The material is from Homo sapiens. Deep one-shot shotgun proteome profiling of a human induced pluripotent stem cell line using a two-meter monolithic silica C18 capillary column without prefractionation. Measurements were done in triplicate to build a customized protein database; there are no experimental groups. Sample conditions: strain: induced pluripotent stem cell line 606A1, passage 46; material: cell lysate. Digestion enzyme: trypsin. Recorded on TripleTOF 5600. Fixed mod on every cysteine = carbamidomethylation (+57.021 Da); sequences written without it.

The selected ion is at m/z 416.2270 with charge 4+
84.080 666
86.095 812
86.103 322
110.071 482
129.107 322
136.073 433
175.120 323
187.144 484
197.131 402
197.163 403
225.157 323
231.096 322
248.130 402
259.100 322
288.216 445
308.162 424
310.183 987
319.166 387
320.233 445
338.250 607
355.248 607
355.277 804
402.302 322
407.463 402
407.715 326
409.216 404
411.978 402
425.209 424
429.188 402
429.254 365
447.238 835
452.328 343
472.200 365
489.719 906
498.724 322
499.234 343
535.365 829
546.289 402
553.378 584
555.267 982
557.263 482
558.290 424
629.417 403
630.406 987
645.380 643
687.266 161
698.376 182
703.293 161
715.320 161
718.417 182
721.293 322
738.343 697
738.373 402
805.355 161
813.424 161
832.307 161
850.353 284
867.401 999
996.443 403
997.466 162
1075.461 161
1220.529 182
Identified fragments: 447.238 = y3 +HYK; 738.343 = y5 +YQ; 867.401 = y6 +E; 996.443 = y7 +E; 498.724 = y7^2; 555.267 = y8^2 +L; 355.277 = b3 +KII; 452.328 = b4 +P; 553.378 = b5 +T; 489.719 = y7-H2O^2; 225.157 = b2-NH3; 338.250 = b3-NH3; 535.365 = b5-H2O; 411.978 = parent-NH3^4; 429.188 = int. YQH; 84.080 = immonium K-NH3; 86.095 = immonium L/I; 110.071 = immonium H
Ranked matches:
#1 KIIPTLEEYQHYK, 99%
Modifications: none
Calculated monoisotopic mass: 1660.8825 Da
Cleavages seen: 7 of 12
Protein: Isoform 3 of Heterogeneous nuclear ribonucleoprotein K (HNRNPK, P61978-3)
Position in protein: 103-115
Measured neutral mass: 1660.879 Da
Stretches of unproven order: K1-I3, Y9-Q10, H11-K13